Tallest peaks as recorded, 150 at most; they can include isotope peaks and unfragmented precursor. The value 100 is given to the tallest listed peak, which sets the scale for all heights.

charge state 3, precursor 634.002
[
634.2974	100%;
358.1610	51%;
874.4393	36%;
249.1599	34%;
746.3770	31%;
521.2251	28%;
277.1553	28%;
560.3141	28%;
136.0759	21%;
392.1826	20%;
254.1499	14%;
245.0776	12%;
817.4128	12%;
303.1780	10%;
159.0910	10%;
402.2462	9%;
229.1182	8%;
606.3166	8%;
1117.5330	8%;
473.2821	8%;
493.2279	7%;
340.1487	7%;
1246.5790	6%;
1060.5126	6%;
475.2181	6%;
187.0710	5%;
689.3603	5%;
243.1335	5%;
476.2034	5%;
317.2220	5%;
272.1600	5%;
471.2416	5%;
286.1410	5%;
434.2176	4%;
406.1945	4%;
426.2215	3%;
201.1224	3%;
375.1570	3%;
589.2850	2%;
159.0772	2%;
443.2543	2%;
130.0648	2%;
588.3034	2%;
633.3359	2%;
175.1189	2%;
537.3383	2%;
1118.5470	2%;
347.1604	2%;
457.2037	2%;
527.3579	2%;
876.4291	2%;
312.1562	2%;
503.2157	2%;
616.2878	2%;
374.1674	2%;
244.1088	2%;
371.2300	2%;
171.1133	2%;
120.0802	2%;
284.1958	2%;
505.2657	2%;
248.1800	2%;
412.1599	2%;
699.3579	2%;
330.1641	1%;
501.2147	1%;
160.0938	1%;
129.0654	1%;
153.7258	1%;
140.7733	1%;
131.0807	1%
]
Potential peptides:
1. ASLLGLVEGWGAGESAVGAR: very high, 99%
Modifications: none | Explained intensity: 33% | Protein: Uncharacterized protein LOC113494601 isoform X1 (LOC113494601, A0A7E5VKL8) | Neutral mass: 1898.984 Da
Explained peaks: 874.4393 -> y10 | 746.3770 -> y8 | 560.3141 -> y6 | 254.1499 -> b3-H2O | 817.4128 -> y9 | 303.1780 -> y3 | 159.0910 -> immonium W | 402.2462 -> y4 | 1117.5330 -> y12 | 473.2821 -> y5 | 1246.5790 -> y13 | 1060.5126 -> y11 | 689.3603 -> y7 | 272.1600 -> b3 | 286.1410 -> int(VEG) | 159.0772 -> b2 | 175.1189 -> y1 | 537.3383 -> b6-H2O | 371.2300 -> int(SLLG) | 284.1958 -> int(LLG) | 160.0938 -> immonium W M+1 | 131.0807 -> a2

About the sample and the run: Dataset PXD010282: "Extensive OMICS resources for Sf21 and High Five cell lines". Species in the dataset: Spodoptera frugiperda and Trichoplusia ni. Sample conditions: strain: High Five; material: cells; extract: tryptic peptides, high pH reversed-phase prefractionated; method: MaxQuant Andromeda peak list, HCD FTMS. Protease: trypsin. Fragments with a clear isotope pattern were recalculated as singly charged ions.